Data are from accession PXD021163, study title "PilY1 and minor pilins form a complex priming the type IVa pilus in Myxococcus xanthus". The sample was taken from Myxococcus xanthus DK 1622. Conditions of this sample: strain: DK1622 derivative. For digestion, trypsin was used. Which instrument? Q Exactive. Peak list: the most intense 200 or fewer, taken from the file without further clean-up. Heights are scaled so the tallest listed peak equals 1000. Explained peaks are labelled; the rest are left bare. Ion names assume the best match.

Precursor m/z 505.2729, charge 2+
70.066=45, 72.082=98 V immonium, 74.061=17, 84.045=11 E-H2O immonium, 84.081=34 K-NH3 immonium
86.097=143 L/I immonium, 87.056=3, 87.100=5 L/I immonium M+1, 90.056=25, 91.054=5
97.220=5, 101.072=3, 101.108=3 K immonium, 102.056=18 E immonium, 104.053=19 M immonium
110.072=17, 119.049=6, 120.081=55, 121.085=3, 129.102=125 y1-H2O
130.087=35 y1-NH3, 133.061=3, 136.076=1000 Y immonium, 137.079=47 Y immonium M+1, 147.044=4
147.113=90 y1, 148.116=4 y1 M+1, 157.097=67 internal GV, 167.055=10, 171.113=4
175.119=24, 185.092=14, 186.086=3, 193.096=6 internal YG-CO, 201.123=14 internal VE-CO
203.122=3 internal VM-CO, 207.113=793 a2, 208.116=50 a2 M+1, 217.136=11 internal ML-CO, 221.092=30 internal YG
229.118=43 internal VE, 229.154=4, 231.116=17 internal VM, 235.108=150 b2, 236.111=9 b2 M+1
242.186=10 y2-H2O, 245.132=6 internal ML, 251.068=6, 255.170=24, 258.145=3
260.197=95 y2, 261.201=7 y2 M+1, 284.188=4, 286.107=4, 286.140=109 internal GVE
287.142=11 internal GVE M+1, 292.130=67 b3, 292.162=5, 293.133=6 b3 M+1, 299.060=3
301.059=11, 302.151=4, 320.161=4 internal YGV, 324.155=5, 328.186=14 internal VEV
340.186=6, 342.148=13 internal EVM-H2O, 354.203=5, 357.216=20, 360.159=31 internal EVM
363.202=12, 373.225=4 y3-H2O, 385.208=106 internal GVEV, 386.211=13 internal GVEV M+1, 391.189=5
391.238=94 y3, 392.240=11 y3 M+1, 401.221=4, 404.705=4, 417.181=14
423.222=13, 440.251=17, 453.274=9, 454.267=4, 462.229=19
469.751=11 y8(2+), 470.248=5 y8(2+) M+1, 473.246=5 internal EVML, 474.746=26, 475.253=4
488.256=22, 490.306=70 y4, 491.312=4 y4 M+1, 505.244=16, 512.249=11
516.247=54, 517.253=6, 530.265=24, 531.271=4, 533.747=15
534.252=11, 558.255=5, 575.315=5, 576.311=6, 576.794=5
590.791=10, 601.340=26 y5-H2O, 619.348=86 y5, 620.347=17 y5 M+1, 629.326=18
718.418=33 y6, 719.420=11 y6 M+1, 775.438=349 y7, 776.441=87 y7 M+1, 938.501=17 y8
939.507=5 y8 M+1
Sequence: AYGVEVMLK
Reliability: 0.99
PTMs: none
Molecular formula: C46H76N10O13S
Theoretical neutral mass: 1008.5314 Da
Explained intensity: 86%
Bond coverage: 8 of 8
Source protein: TonB family protein (MXAN_0821, Q1DE39)
Position in protein: 733-741
Species: Myxococcus xanthus
Measured neutral mass: 1008.531 Da
Order not fixed by the main ion series: none